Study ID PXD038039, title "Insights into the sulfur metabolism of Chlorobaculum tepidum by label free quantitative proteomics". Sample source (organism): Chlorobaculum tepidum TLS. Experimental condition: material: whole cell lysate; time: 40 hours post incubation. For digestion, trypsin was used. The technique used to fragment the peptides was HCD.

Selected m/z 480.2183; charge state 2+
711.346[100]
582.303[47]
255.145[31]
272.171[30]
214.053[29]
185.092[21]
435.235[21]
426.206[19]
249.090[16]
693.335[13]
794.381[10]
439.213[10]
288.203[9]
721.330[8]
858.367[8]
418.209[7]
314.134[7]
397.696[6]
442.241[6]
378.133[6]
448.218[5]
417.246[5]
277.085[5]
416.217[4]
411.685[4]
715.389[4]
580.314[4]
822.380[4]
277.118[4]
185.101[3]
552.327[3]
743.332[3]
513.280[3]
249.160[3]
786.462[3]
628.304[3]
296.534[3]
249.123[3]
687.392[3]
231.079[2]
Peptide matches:
1) TM[+15.9949]EFYPR, 99%
Elemental formula: C43H62N10O13S | Calculated mass: 958.4219 Da | Precursor error: +0.2 ppm | Matched intensity: 69% | Bond coverage: 4 of 6 | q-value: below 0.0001 | Source protein: Magnesium chelatase, subunit I, putative (CT0063, Q8KGA5) | Protein positions: 101-107 | Neutral mass: 958.422 Da
Fragment assignments: 185.092 [b_2-64]; 231.079 [b_2-18]; 249.090 [b_2]; 249.123 [internal-EF-28]; 255.145 [y_2-17]; 272.171 [y_2]; 277.085 [internal-M[+15.9949]E]; 277.118 [internal-EF]; 314.134 [b_3-64]; 378.133 [b_3]; 418.209 [y_3-17]; 435.235 [y_3]; 448.218 [precursor-64^2+]; 582.303 [y_4]; 693.335 [y_5-18]; 711.346 [y_5]; 794.381 [y_6-64]